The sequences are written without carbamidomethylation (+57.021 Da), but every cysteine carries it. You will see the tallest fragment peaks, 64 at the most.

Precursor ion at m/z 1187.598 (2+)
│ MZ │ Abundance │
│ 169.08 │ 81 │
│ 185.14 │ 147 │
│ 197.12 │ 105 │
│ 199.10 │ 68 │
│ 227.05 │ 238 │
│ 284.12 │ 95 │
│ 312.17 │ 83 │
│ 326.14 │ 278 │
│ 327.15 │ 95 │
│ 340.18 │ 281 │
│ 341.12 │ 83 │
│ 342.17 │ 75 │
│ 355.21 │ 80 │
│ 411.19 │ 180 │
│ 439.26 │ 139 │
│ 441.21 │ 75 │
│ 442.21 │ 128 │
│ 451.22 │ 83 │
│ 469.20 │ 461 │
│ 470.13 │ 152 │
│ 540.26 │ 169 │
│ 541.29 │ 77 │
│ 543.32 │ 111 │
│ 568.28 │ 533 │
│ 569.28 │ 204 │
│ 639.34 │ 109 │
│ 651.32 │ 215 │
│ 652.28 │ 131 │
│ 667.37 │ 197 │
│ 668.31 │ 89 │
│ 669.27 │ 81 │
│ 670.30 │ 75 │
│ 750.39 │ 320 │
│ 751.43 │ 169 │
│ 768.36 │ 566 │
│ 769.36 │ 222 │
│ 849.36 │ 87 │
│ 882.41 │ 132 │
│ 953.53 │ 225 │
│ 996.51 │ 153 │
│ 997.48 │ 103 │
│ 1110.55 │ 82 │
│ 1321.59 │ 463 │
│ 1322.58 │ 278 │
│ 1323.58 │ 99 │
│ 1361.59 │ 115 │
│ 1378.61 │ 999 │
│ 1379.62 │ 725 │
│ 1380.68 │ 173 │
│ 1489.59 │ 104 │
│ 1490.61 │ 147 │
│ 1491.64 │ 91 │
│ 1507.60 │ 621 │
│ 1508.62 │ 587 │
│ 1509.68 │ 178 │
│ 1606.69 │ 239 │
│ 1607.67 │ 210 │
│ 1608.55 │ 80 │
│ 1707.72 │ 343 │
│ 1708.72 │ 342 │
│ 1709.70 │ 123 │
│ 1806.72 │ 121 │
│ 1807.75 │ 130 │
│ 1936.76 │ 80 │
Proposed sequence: VPEIEVTVEGPNNNNPQTSAVR[+10.0083]
ID confidence: 99%
Monoisotopic mass: 2373.1800 Da
Intensity explained: 72%
Bonds covered: 15 of 21
Protein match: General transcription factor II-I (GTF2I, P78347)
Taxon: Homo sapiens
Neutral mass: 2373.181 Da
Residues the ladder does not order: V1-P2, T7-V8, P11-N12, N15-Q17
Peaks accounted for: {"a2": 169.08, "y1": 185.14, "b2": 197.12, "y2": 284.12, "b3": 326.14, "y3": 355.21, "a4": 411.19, "b4": 439.26, "y4": 442.21, "a5": 540.26, "y5": 543.32, "b5": 568.28, "b5 isotope": 569.28, "a6": 639.34, "b6": 667.37, "b6 isotope": 668.31, "b7-18": 750.39, "b7-18 isotope": 751.43, "y7 or b7": 768.36, "b8-18": 849.36, "y8": 882.41, "b9 or y9": 996.51, "y10": 1110.55, "y12": 1321.59, "y12 isotope": 1322.58, "b13-17 or y13-17": 1361.59, "y13": 1378.61, "y13 isotope": 1379.62, "y14-18": 1489.59, "y14-17": 1490.61, "y14-17 isotope": 1491.64, "y14": 1507.60, "y14 isotope": 1508.62, "y15 or b15": 1606.69, "y16": 1707.72, "y16 isotope": 1708.72, "y17": 1806.72, "y17 isotope": 1807.75}

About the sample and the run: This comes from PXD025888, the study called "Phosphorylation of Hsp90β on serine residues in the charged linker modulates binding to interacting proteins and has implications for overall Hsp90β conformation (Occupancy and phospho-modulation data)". The sample analysed here came from Homo sapiens. MS/MS acquired on Orbitrap Fusion. MS2 resolution: low (0.5 m/z tolerance).